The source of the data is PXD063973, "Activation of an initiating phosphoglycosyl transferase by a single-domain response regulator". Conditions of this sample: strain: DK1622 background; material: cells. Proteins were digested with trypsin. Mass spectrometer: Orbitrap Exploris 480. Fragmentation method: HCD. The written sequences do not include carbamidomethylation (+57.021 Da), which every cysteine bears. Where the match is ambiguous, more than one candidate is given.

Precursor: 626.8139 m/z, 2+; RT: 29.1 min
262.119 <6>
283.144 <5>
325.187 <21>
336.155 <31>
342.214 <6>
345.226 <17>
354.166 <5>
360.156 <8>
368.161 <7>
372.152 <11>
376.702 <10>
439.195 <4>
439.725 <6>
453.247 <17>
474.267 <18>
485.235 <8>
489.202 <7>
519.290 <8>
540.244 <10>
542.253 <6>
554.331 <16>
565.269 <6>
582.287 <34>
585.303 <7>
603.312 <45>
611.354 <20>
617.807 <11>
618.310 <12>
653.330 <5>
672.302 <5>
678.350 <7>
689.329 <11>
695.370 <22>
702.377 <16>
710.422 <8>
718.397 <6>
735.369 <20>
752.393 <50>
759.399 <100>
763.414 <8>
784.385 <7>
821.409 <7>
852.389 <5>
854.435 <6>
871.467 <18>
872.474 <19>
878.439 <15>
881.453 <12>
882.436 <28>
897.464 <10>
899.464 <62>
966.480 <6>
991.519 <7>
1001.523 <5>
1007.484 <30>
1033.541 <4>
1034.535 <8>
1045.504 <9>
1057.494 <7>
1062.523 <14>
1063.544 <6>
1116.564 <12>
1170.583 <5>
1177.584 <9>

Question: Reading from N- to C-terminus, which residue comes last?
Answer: Residue: threonine (T).

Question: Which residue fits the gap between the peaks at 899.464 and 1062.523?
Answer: A residue mass of 163.063, that of tyrosine (Y), matches the observed gap of 163.059.

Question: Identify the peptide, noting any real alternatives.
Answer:
1) PINQELGFYAT 99%

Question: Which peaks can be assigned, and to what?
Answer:
- 325.187: b3
- 336.155: y3-H2O
- 354.166: y3
- 368.161: internal-GFY
- 372.152: internal-NQE
- 439.195: internal-GFYA
- 453.247: b4
- 485.235: internal-INQE
- 540.244: y5-H2O
- 582.287: b5
- 617.807: p-H2O^2
- 618.310: p-H2O^2+i
- 653.330: y6-H2O
- 678.350: b6-NH3
- 695.370: b6
- 735.369: b7-NH3
- 752.393: b7
- 871.467: a8
- 872.474: a8+i
- 881.453: b8-H2O
- 882.436: b8-NH3
- 899.464: b8
- 1034.535: a9
- 1045.504: b9-NH3
- 1062.523: b9

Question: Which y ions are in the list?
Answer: y3.

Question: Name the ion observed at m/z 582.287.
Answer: The peak at m/z 582.287 belongs to b5, i.e. the first 5 residues (PINQE), charge 1+.

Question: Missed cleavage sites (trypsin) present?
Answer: It has none.

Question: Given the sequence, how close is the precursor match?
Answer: The mass error is -0.2 ppm, as the calculated m/z is 626.8141.